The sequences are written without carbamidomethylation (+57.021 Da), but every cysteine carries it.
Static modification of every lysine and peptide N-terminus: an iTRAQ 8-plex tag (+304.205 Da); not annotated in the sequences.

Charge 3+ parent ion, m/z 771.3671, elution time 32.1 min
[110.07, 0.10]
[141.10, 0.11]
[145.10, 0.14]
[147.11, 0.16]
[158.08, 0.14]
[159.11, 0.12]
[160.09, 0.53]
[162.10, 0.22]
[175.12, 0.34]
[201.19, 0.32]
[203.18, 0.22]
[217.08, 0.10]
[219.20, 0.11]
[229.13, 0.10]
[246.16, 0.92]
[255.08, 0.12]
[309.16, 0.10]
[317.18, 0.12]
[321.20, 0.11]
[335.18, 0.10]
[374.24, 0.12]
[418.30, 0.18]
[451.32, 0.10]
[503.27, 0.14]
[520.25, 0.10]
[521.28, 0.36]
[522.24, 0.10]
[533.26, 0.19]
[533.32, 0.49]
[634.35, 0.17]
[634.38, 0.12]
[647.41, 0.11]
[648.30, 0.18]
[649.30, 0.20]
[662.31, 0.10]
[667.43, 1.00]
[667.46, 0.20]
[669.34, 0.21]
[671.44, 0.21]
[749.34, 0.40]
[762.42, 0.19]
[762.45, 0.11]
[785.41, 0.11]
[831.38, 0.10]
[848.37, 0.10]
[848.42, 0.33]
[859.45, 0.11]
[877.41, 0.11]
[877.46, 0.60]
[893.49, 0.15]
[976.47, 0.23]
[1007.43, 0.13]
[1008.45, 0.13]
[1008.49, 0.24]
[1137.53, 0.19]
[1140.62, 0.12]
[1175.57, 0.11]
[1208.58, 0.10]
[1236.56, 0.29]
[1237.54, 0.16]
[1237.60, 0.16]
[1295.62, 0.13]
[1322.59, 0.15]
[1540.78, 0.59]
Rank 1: SELQDMEAQQVSEAESAR [0.99]
Modifications: only the fixed ones
Monoisotopic mass: 2311.0905 Da
Intensity explained: 36%
Protein: Golgin subfamily A member 5 (Golga5, Q9QYE6)
Protein's organism: Mus musculus
Ions assigned: 175.12 -> y1; 229.13 -> y2-NH3; 246.16 -> y2; 503.27 -> b2-H2O; 521.28 -> b2; 533.26 -> y5; 634.38 -> b3; 662.31 -> y6; 749.34 -> y7; 762.42 -> b4; 831.38 -> y8-NH3; 848.42 -> y8; 859.45 -> b5-H2O; 877.46 -> b5; 976.47 -> y9; 1008.49 -> b6; 1137.53 -> b7; 1175.57 -> y11; 1208.58 -> b8

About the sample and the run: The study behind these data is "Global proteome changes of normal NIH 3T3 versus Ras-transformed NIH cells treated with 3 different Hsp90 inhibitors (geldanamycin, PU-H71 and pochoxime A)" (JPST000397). The sample material stems from Mus musculus. Digestion was done with trypsin. Instrument for these spectra: TripleTOF 5600.